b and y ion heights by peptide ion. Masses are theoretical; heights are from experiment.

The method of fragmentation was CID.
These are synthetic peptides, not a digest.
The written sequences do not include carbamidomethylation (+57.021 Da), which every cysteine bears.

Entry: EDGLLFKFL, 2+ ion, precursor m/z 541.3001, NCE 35
> 245.08 (int. 67) b2
> 279.17 (int. 233) y2
> 402.22 (int. 33) b7++
> 407.27 (int. 500) y3
> 415.18 (int. 133) b4
> 419.27 (int. 200) y7++
> 475.75 (int. 999) b8++
> 476.78 (int. 300) y8++
> 528.27 (int. 67) b5
> 554.33 (int. 566) y4
> 667.42 (int. 566) y5
> 675.33 (int. 233) b6
> 803.43 (int. 166) b7
> 837.52 (int. 133) y7
> 950.50 (int. 266) b8

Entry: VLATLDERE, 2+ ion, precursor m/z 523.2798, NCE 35
> 213.16 (int. 320) b2
> 284.20 (int. 120) b3
> 304.16 (int. 30) y2
> 381.69 (int. 10) y6++
> 385.24 (int. 110) b4
> 417.20 (int. 100) y7++
> 433.20 (int. 110) y3
> 449.75 (int. 110) b8++
> 473.75 (int. 50) y8++
> 498.33 (int. 140) b5
> 548.23 (int. 380) y4
> 613.36 (int. 50) b6
> 661.32 (int. 330) y5
> 742.40 (int. 10) b7
> 762.36 (int. 400) y6
> 833.40 (int. 999) y7
> 898.50 (int. 130) b8
> 946.48 (int. 30) y8

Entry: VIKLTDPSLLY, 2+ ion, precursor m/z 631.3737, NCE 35
> 182.08 (int. 30) y1
> 213.16 (int. 40) b2
> 295.17 (int. 180) y2
> 341.25 (int. 40) b3
> 408.25 (int. 10) y3
> 454.34 (int. 60) b4
> 484.29 (int. 290) b9++
> 540.84 (int. 999) b10++
> 555.39 (int. 370) b5
> 592.33 (int. 500) y5
> 670.41 (int. 529) b6
> 707.36 (int. 350) y6
> 767.47 (int. 10) b7
> 808.41 (int. 50) y7
> 854.50 (int. 50) b8
> 921.49 (int. 180) y8
> 967.58 (int. 579) b9
> 1049.59 (int. 230) y9
> 1080.67 (int. 250) b10

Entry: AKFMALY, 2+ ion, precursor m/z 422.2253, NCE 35
> 182.08 (int. 659) y1
> 200.14 (int. 130) b2
> 275.15 (int. 10) b5++
> 295.17 (int. 140) y2
> 331.69 (int. 60) b6++
> 347.21 (int. 20) b3
> 366.20 (int. 180) y3
> 386.71 (int. 70) y6++
> 478.25 (int. 260) b4
> 497.24 (int. 20) y4
> 549.29 (int. 140) b5
> 644.31 (int. 290) y5
> 662.37 (int. 999) b6
> 772.41 (int. 10) y6

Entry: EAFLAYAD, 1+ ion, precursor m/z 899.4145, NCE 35
> 348.16 (int. 20) b3
> 439.18 (int. 30) y4
> 461.24 (int. 40) b4
> 532.28 (int. 250) b5
> 552.27 (int. 60) y5
> 695.34 (int. 879) b6
> 699.33 (int. 80) y6
> 766.38 (int. 999) b7
> 770.37 (int. 10) y7

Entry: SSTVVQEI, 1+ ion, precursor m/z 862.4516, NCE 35
> 375.19 (int. 80) b4
> 389.20 (int. 260) y3
> 474.26 (int. 210) b5
> 488.27 (int. 210) y4
> 587.34 (int. 60) y5
> 602.31 (int. 310) b6
> 688.39 (int. 90) y6
> 731.36 (int. 999) b7

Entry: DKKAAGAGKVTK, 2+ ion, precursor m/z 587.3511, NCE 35
> 244.13 (int. 30) b2
> 248.16 (int. 40) y2
> 347.23 (int. 10) y3
> 372.22 (int. 30) b3
> 443.26 (int. 30) b4
> 463.77 (int. 50) b10++
> 465.79 (int. 230) y10++
> 514.30 (int. 190) b5
> 529.84 (int. 999) y11++
> 532.35 (int. 20) y5
> 571.32 (int. 190) b6
> 642.36 (int. 70) b7
> 660.40 (int. 190) y7
> 731.44 (int. 190) y8
> 802.48 (int. 360) y9
> 827.47 (int. 30) b9
> 926.54 (int. 40) b10
> 930.57 (int. 140) y10
> 1027.59 (int. 40) b11

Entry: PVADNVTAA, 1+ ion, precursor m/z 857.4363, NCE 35
> 383.19 (int. 260) b4
> 497.24 (int. 60) b5
> 596.30 (int. 999) b6
> 697.35 (int. 290) b7
> 760.38 (int. 60) y8
> 768.39 (int. 819) b8

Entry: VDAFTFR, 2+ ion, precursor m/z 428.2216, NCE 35
> 175.12 (int. 70) y1
> 215.10 (int. 529) b2
> 286.14 (int. 220) b3
> 321.17 (int. 20) y5++
> 322.19 (int. 90) y2
> 378.69 (int. 40) y6++
> 423.24 (int. 440) y3
> 433.21 (int. 10) b4
> 534.26 (int. 20) b5
> 570.30 (int. 370) y4
> 641.34 (int. 999) y5
> 681.32 (int. 20) b6
> 756.37 (int. 170) y6

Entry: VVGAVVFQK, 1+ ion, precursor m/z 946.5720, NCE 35
> 275.17 (int. 30) y2
> 327.20 (int. 350) b4
> 422.24 (int. 879) y3
> 426.27 (int. 729) b5
> 521.31 (int. 849) y4
> 525.34 (int. 400) b6
> 620.38 (int. 290) y5
> 672.41 (int. 480) b7
> 691.41 (int. 130) y6
> 748.44 (int. 999) y7
> 800.47 (int. 460) b8
> 847.50 (int. 120) y8

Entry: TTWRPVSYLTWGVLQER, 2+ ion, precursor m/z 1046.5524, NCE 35
> 432.22 (int. 38) y3
> 545.28 (int. 269) b4
> 551.31 (int. 38) y9++
> 552.80 (int. 38) b9++
> 603.32 (int. 38) b10++
> 642.34 (int. 19) b5
> 644.37 (int. 58) y5
> 676.35 (int. 154) y11++
> 696.36 (int. 19) b11++
> 701.39 (int. 211) y6
> 724.87 (int. 38) b12++
> 725.89 (int. 77) y12++
> 741.40 (int. 58) b6
> 774.40 (int. 96) b13++
> 828.44 (int. 96) b7
> 830.95 (int. 77) b14++
> 852.47 (int. 115) y14++
> 887.47 (int. 211) y7
> 894.98 (int. 58) b15++
> 945.50 (int. 173) y15++
> 959.50 (int. 96) b16++
> 988.52 (int. 230) y8
> 991.50 (int. 135) b8
> 996.03 (int. 58) y16++
> 1101.61 (int. 135) y9
> 1104.58 (int. 135) b9
> 1205.63 (int. 115) b10
> 1264.67 (int. 115) y10
> 1351.70 (int. 173) y11
> 1391.71 (int. 96) b11
> 1448.73 (int. 58) b12
> 1450.77 (int. 58) y12
> 1547.80 (int. 999) b13
> 1660.88 (int. 58) b14
> 1788.94 (int. 58) b15
> 1890.00 (int. 38) y15
> 1917.99 (int. 115) b16

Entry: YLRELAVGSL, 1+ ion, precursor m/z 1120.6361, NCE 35
> 375.22 (int. 20) y4
> 433.26 (int. 430) b3
> 446.26 (int. 10) y5
> 559.34 (int. 30) y6
> 562.30 (int. 470) b4
> 675.38 (int. 330) b5
> 688.39 (int. 20) y7
> 746.42 (int. 619) b6
> 844.49 (int. 619) y8
> 845.49 (int. 639) b7
> 902.51 (int. 470) b8
> 957.57 (int. 250) y9
> 989.54 (int. 999) b9